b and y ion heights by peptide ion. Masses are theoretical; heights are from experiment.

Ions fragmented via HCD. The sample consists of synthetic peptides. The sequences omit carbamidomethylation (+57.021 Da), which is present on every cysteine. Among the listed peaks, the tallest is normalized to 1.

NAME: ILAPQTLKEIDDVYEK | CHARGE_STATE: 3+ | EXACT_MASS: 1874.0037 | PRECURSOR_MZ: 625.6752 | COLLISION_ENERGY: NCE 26
m/e|RelativeIntensity|Ion
147.1128|0.01|y1
227.1754|0.24|b2
276.1554|0.01|y2
298.2125|0.05|b3
439.2187|0.02|y3
538.2871|0.02|y4
653.3141|0.03|y5
676.8508|0.01|y11++
740.8801|0.02|y12++
768.3410|0.02|y6
789.4065|0.49|y13++
824.9250|1.00|y14++
881.4671|0.32|y15++
1010.4677|0.03|y8
1138.5626|0.02|y9

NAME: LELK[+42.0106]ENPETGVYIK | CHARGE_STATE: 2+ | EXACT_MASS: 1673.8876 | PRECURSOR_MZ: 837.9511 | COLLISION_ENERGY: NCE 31
m/e|RelativeIntensity|Ion
147.1128|0.12|y1
243.1339|0.66|b2
260.1969|0.10|y2
356.2180|0.11|b3
423.2602|0.27|y3
522.3286|0.05|y4
526.3235|0.12|b4
579.3501|0.14|y5
655.3661|0.08|b5
660.3457|0.03|y11++
680.3978|0.23|y6
716.8878|0.06|y12++
769.4091|0.06|b6
809.4404|0.05|y7
906.4931|1.00|y8
1020.5360|0.56|y9
1149.5786|0.71|y10
1319.6842|0.25|y11
1432.7682|0.13|y12

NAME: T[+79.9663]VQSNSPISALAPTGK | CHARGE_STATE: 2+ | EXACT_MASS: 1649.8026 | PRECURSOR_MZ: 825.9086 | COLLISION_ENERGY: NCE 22
m/e|RelativeIntensity|Ion
147.1128|0.06|y1
204.1343|0.05|y2
402.2347|1.00|y4
409.1483|0.10|b3
473.2718|0.34|y5
586.3559|0.05|y6
657.3930|0.10|y7
685.8674|0.54|y14++
735.4016|0.04|y15++
744.4250|0.17|y8
954.5618|0.29|y10
1041.5939|0.29|y11
1155.6368|0.13|y12
1178.5453|0.05|b11
1242.6688|0.28|y13
1249.5824|0.09|b12
1370.7274|0.06|y14

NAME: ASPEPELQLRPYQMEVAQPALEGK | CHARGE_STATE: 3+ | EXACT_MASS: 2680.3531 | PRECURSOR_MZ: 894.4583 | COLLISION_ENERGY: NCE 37
m/e|RelativeIntensity|Ion
147.1128|0.08|y1
159.0764|0.07|b2
204.1343|0.37|y2
256.1292|0.02|b3
333.1768|0.26|y3
385.1718|0.04|b4
446.2609|0.25|y4
517.2980|0.08|y5
521.2824|0.01|y10++
614.3508|1.00|y6
742.4094|0.04|y7
813.4465|0.17|y8
858.9406|0.02|y15++
912.5149|0.06|y9
915.4825|0.04|y16++
979.5118|0.04|y17++
1036.0538|0.07|y18++
1041.5575|0.04|y10
1100.5752|0.05|y19++
1149.1016|0.16|y20++
1172.5980|0.03|y11
1560.7727|0.02|y14
1868.9211|0.01|b16

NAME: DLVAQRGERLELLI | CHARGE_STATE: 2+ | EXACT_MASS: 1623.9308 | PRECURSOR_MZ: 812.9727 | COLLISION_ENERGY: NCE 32
m/e|RelativeIntensity|Ion
132.1019|0.01|y1
229.1183|0.15|b2
245.1860|0.09|y2
328.1867|0.09|b3
399.2238|0.03|b4
513.2780|0.10|b9++
549.8351|0.02|y9++
569.8200|0.02|b10++
613.8644|0.02|y10++
634.3413|0.21|b11++
649.3830|0.04|y11++
683.3835|0.04|b6
690.8834|0.10|b12++
698.9172|0.10|y12++
747.4254|0.20|b13++
755.4592|1.00|y13++
869.4476|0.07|b8
942.5618|0.08|y8

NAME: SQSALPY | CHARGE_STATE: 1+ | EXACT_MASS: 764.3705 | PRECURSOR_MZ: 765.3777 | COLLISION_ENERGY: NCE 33
m/e|RelativeIntensity|Ion
182.0812|0.03|y1
216.0979|0.56|b2
279.1339|1.00|y2
303.1299|0.20|b3
374.1670|0.47|b4
392.2180|0.17|y3
487.2511|0.24|b5

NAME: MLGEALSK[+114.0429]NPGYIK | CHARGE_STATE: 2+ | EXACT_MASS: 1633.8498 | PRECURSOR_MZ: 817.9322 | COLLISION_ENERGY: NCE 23
m/e|RelativeIntensity|Ion
147.1128|0.12|y1
245.1318|0.18|b2
260.1969|0.22|y2
302.1533|0.09|b3
423.2602|0.06|y3
431.1959|0.22|b4
480.2816|0.04|y4
502.2330|0.30|b5
510.7773|0.03|y8++
567.3193|0.05|y9++
577.3344|0.65|y5
602.8379|0.11|y10++
615.3171|0.31|b6
667.3591|0.11|y11++
688.3373|0.08|b12++
691.3774|0.46|y6
695.8699|0.95|y12++
702.3491|0.12|b7
744.8794|0.07|b13++
752.4119|0.21|y13++
933.5153|0.37|y7
944.4870|0.27|b8
1020.5472|1.00|y8
1058.5299|0.38|b9
1133.6313|0.52|y9
1155.5826|0.03|b10
1204.6685|0.44|y10
1212.6041|0.06|b11
1333.7111|0.03|y11
1375.6675|0.15|b12
1390.7325|0.24|y12
1488.7515|0.09|b13

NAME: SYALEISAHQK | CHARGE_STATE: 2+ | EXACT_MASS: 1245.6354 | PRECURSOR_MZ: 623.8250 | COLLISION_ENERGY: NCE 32
m/e|RelativeIntensity|Ion
147.1128|0.09|y1
251.1026|0.98|b2
275.1714|0.11|y2
322.1397|1.00|b3
342.1954|0.02|y6++
406.7167|0.03|y7++
412.2303|0.25|y3
435.2238|0.10|b4
463.2587|0.12|y8++
483.2674|0.14|y4
498.7773|0.21|y9++
564.2664|0.09|b5
570.2994|0.52|y5
580.3090|0.05|y10++
677.3505|0.02|b6
683.3835|0.59|y6
812.4261|0.72|y7
925.5101|0.48|y8
972.4785|0.02|b9
996.5472|0.58|y9
1100.5371|0.01|b10

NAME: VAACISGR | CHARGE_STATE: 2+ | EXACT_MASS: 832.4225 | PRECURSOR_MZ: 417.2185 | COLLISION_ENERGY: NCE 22
m/e|RelativeIntensity|Ion
171.1128|0.56|b2
175.1190|0.03|y1
232.1404|0.05|y2
242.1499|0.15|b3
296.6472|0.09|y5++
319.1725|0.20|y3
332.1658|0.31|y6++
367.6843|0.10|y7++
402.1806|0.06|b4
432.2565|0.31|y4
515.2646|0.02|b5
592.2872|0.40|y5
663.3243|1.00|y6
734.3614|0.37|y7

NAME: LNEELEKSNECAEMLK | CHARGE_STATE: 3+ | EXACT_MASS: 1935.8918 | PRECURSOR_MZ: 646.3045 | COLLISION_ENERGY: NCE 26
m/e|RelativeIntensity|Ion
147.1128|0.06|y1
228.1343|0.36|b2
260.1969|0.04|y2
357.1768|0.13|b3
486.2195|0.05|b4
591.3171|0.06|y5
605.2838|0.16|y10++
669.8051|0.23|y11++
726.3471|0.48|y12++
751.3477|0.14|y6
790.8683|0.41|y13++
855.3896|1.00|y14++
880.3903|0.04|y7
912.4111|0.58|y15++
1081.4652|0.06|y9

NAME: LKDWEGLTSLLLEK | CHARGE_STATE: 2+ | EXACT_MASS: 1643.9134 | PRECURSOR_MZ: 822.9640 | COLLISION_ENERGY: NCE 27
m/e|RelativeIntensity|Ion
147.1128|0.22|y1
242.1863|0.53|b2
276.1554|0.26|y2
357.2133|0.39|b3
389.2395|0.28|y3
502.3235|0.14|y4
543.2925|0.18|b4
572.3058|0.04|b10++
615.4076|0.07|y5
628.8479|0.05|b11++
672.3351|0.33|b5
685.3900|0.02|b12++
702.4396|0.13|y6
729.3566|0.07|b6
749.9112|0.04|b13++
766.4219|0.57|y13++
803.4873|0.32|y7
842.4407|0.18|b7
916.5714|0.12|y8
943.4883|0.07|b8
973.5928|0.89|y9
1030.5204|0.04|b9
1102.6354|0.53|y10
1143.6045|0.14|b10
1256.6885|0.20|b11
1288.7147|0.46|y11
1369.7726|0.13|b12
1403.7417|1.00|y12
1498.8152|0.09|b13